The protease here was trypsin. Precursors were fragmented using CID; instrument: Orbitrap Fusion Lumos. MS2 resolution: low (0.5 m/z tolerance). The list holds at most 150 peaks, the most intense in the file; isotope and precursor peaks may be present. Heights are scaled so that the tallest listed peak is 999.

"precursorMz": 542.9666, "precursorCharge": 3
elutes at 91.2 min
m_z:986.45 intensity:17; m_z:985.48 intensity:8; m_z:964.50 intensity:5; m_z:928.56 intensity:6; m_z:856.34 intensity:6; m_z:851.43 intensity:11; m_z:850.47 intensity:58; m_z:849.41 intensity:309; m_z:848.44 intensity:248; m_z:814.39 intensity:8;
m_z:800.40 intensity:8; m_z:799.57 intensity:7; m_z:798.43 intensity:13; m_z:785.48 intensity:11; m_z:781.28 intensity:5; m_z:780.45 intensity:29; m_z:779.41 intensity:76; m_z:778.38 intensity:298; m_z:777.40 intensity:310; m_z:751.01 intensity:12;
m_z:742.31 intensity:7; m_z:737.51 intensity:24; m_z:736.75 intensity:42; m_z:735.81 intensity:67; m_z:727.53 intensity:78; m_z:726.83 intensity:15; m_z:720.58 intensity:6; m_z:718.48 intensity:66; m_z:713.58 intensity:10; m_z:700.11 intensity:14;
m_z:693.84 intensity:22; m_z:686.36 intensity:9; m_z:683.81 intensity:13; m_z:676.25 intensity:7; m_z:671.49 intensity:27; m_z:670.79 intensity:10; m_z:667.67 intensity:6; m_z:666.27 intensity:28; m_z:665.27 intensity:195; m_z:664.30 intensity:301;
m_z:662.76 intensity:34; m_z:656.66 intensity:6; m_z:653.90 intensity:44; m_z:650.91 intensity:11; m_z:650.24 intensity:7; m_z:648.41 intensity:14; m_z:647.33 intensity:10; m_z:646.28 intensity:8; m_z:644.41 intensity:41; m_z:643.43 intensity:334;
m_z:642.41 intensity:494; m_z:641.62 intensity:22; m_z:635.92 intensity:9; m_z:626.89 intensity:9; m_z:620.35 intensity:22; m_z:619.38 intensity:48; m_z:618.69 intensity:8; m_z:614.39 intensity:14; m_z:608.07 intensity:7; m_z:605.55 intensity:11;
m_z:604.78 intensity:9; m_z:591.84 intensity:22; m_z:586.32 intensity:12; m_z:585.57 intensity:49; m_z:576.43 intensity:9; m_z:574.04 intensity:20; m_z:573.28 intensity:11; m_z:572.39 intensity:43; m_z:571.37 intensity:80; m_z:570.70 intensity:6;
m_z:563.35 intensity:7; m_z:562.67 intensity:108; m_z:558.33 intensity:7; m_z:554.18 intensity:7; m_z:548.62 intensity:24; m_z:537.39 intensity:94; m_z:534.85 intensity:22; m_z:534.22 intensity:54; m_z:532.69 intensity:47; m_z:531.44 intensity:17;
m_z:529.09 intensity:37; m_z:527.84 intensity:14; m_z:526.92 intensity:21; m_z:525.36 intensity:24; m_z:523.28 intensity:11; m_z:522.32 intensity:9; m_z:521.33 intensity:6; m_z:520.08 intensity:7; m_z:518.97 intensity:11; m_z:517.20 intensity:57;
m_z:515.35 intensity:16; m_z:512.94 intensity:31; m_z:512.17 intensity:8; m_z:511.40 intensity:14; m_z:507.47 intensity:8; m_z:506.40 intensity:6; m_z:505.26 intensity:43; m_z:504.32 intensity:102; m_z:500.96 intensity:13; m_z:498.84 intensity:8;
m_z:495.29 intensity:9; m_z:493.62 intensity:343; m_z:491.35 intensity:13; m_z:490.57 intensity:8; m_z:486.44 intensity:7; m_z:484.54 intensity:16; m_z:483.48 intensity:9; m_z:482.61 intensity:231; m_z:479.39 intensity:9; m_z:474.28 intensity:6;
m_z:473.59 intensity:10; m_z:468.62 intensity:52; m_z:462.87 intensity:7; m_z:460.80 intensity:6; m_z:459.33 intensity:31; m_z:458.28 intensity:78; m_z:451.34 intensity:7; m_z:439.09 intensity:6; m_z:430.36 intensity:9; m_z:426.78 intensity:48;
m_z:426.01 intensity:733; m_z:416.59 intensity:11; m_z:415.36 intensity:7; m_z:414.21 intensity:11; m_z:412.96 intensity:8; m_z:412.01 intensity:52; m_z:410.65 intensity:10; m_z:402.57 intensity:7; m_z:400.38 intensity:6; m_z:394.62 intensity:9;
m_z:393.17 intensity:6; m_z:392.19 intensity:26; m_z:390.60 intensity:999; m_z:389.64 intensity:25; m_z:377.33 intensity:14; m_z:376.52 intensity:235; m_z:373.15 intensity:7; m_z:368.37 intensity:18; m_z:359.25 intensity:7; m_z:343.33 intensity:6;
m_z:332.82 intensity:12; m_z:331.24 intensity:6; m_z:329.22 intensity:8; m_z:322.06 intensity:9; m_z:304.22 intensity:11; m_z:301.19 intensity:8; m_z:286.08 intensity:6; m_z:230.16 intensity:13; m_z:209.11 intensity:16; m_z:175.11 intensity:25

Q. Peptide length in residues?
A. Residue count: 12.

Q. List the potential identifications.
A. [+229.1629]-VEIAHALC[+57.0215]LSER
Estimated confidence: firm

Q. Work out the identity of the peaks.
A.
m/z 175.11: y1+
m/z 390.60: y10+++ or b5++
m/z 426.01: b6++
m/z 458.28: b2+
m/z 459.33: b2+ M+1
m/z 482.61: b7++
m/z 493.62: y8++
m/z 504.32: y4+
m/z 505.26: y4+ M+1
m/z 537.39: p-H2O+++
m/z 562.67: b8++
m/z 571.37: b3+
m/z 642.41: b4+
m/z 664.30: y5+
m/z 777.40: y6+
m/z 848.44: y7+